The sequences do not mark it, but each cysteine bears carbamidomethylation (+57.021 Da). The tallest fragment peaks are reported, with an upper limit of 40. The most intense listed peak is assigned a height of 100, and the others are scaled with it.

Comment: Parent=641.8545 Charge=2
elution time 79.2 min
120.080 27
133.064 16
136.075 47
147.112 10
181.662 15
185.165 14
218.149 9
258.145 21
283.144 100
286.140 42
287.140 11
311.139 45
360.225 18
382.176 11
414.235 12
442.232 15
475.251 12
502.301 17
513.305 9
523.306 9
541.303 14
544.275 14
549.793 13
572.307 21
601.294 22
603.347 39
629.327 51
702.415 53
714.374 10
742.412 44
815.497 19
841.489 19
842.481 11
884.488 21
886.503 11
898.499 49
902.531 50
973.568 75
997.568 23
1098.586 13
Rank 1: GEVIGLLGPN[+0.9840]GAGK [likely, 80%]
Peaks accounted for:
147.11,y1
544.28,y6
601.29,y7
714.37,y8
414.24,y9 2+
884.49,y10
997.57,y11
286.14,b3
258.15,a3

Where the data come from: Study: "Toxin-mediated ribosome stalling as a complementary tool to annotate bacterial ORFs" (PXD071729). Source organism: Mycobacterium tuberculosis H37Rv. Digestion was done with trypsin. For these measurements the instrument was Orbitrap Eclipse.